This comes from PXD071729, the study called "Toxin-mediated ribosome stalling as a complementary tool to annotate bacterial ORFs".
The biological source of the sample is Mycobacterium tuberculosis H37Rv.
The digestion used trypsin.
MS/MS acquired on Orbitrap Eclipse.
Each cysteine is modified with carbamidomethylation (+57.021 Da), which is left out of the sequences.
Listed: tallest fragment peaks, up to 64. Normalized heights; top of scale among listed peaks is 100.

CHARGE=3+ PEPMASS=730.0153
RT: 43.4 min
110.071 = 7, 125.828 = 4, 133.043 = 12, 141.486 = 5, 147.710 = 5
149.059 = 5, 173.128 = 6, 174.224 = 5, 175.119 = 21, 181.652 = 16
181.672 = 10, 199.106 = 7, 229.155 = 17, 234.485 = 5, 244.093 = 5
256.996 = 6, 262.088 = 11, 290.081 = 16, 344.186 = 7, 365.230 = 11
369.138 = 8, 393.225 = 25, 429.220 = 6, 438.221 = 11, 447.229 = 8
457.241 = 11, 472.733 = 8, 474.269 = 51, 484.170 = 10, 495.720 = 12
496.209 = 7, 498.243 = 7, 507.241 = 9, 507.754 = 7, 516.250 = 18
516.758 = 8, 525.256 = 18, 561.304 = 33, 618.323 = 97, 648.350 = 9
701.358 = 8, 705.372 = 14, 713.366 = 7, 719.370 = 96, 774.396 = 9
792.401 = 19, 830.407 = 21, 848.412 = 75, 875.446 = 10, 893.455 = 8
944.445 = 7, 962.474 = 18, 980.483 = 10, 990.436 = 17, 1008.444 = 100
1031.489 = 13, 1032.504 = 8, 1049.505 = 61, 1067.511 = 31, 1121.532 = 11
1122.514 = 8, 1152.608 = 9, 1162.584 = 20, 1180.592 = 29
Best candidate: LAAHPASGSTSSLCETGSPTTR
Estimated confidence: confident, 99%
Modified residues: only the fixed ones
Mass error: +0.7 ppm
Cleavages seen: 13 of 21
Observed mass: 2187.024 Da
Residues whose order the peaks leave open: L1-H4, P5-S7, G17-S18, P19-T21
Peak assignments: 110.071 is Imm-H | 133.043 is Imm-C(cam) | 175.119 is y1 | 199.106 is internal PT | 262.088 is internal CE-CO | 290.081 is internal CE | 344.186 is b8-H2O²⁺ | 365.230 is a4 | 393.225 is b4 | 438.221 is b10-H2O²⁺ | 447.229 is b10²⁺ | 457.241 is y4-NH3 | 474.269 is y4 | 495.720 is y9-H2O²⁺ | 496.209 is y9-NH3²⁺ | 525.256 is b12-H2O²⁺ | 618.323 is y6 | 648.350 is b7 | 701.358 is y7-H2O | 705.372 is b8 | 719.370 is y7 | 774.396 is b9-H2O | 792.401 is b9 | 830.407 is y8-H2O | 848.412 is y8 | 875.446 is b10-H2O | 893.455 is b10 | 962.474 is b11-H2O | 980.483 is b11 | 990.436 is y9-H2O | 1008.444 is y9 | 1049.505 is b12-H2O | 1067.511 is b12 | 1121.532 is y10 | 1152.608 is a13 | 1162.584 is b13-H2O | 1180.592 is b13